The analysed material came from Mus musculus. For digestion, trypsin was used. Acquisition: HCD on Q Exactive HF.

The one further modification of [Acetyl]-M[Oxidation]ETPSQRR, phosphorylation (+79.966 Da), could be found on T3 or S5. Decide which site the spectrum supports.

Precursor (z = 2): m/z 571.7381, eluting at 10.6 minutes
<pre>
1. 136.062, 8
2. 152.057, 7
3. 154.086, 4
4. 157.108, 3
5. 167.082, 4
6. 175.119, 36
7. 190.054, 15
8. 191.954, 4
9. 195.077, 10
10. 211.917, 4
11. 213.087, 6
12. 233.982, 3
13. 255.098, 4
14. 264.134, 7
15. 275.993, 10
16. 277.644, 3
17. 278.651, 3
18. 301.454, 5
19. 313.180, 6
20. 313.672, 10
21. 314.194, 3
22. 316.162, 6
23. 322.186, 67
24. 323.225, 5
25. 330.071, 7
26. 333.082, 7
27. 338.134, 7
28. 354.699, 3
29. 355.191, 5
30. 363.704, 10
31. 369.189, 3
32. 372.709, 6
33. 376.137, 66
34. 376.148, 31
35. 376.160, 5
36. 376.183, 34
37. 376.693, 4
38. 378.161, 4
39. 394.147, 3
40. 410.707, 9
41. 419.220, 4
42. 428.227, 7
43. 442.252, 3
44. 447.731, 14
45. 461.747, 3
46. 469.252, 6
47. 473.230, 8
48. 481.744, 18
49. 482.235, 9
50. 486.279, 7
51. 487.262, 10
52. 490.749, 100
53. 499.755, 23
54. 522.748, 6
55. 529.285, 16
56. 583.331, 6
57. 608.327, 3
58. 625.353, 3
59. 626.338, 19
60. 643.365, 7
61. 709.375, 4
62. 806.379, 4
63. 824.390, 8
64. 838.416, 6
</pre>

What is seen for y5^2+ at 322.186 and y5 at 643.365 fits T3 and does not fit S5. Modification site T3, peptide [Acetyl]-M[Oxidation]ET[Phospho]PSQRR.

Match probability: 99%
Marked peaks: 175.12 is y1, 643.37 is y5, 322.19 is y5^2+, 190.05 is b1, 157.11 is y1-18, 314.19 is y2-17, 442.25 is y3-17, 529.29 is y4-17, 625.35 is y5-18, 626.34 is y5-17, 313.18 is y5-18^2+, 313.67 is y5-17^2+, 363.70 is y6-98^2+, 428.23 is y7-98^2+, 255.10 is b2-64, 522.75 is parent-98^2+, 469.25 is internal PSQR